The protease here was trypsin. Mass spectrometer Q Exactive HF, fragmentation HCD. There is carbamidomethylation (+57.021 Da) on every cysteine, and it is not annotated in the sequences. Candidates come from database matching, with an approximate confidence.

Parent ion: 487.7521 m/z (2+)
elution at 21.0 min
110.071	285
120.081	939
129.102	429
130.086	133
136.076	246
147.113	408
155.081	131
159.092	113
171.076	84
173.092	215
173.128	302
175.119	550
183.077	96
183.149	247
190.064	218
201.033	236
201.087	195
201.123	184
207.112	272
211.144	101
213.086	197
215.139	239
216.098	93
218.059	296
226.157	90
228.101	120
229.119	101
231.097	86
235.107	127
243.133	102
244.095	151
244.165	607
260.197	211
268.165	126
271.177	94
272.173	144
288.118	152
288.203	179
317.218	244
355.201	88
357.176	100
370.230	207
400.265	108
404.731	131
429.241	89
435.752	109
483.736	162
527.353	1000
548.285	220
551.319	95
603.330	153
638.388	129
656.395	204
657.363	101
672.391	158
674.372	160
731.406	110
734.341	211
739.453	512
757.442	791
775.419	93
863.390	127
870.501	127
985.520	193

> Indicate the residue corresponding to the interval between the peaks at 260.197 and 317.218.
Here the gap is 57.021, a match for glycine (G) with its residue mass of 57.021.

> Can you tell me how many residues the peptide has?
A total of 9 residues.

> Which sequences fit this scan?
- GCTEPLGLK: 0.99

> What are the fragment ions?
  147.113 y1 +K
  260.197 y2 +L
  317.218 y3 +G
  527.353 y5 +PL
  656.395 y6 +E
  757.442 y7 +T
  218.059 b2 +GC
  129.102 y1-H2O
  130.086 y1-NH3
  638.388 y6-H2O
  190.064 a2
  268.165 internal PLG

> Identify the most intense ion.
m/z 527.353 is y5: the last 5 residues (PLGLK), charge 1+.